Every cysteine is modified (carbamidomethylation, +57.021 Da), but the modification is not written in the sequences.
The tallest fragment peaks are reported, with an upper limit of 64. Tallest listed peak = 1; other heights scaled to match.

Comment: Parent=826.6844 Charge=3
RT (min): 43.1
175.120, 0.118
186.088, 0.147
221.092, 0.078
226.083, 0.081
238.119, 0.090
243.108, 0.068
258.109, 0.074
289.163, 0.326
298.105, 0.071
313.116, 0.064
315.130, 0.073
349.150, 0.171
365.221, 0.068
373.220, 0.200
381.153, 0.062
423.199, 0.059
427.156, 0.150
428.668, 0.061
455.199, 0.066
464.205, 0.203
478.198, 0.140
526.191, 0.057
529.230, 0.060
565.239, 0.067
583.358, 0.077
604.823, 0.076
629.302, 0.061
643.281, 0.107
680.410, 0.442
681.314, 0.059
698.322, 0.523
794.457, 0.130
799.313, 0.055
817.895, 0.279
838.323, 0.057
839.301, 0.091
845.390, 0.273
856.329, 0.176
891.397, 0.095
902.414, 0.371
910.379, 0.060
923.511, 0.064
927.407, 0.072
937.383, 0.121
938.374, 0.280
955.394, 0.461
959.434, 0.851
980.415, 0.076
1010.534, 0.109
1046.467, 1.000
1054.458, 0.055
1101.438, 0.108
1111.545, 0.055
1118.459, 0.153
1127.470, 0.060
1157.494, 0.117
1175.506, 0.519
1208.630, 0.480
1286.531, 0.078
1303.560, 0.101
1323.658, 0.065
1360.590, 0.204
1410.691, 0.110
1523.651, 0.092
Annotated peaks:
175.12 y1 +R
289.16 y2 +N
238.12 y4(2+) +GE
629.30 y6 +GP
698.32 y7 +S[Dehydrated]
845.39 y8 +F
423.20 y8(2+)
902.41 y9 +G
959.43 y10 +G
1046.47 y11 +S
1175.51 y12 +E
1360.59 y14 +GQ
1523.65 y15 +Y
381.15 b3 +QDH
565.24 b5 +PS
799.31 b7 +SM[Oxidation]
856.33 b8 +G
428.67 b8(2+)
955.39 b9 +V
1118.46 b10 +Y
1157.49 y12-18
643.28 y13-18(2+)
226.08 b2-18
838.32 b8-18
839.30 b8-17
891.40 b9-64
937.38 b9-18
938.37 b9-17
1054.46 b10-64
1101.44 b10-17
927.41 a9
186.09 internal-GQ
221.09 internal-YG
258.11 internal-QE
315.13 internal-GQE
349.15 internal-YGQ
478.20 internal-YGQE
Suggested sequence: QDHPSSM[Oxidation]GVYGQESGGFS[Dehydrated]GPGENR - high, 85%
Mods: oxidation on M7 and dehydration on S18 | Theoretical neutral mass: 2477.0302 Da | Precursor error: +0.5 ppm | Share of listed intensity explained: 69% | Backbone bonds with an ion: 16 of 23 | Protein match: RNA-binding protein EWS (EWSR1, Q01844) | Measured neutral mass: 2477.031 Da | Residues the ladder does not order: Q1-H3, P4-S5, S6-M7, G11-Q12, G19-P20, G21-E22

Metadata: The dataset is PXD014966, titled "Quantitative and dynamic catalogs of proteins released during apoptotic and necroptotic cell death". The material is from Homo sapiens. Digestion: trypsin. Fragmentation used: HCD.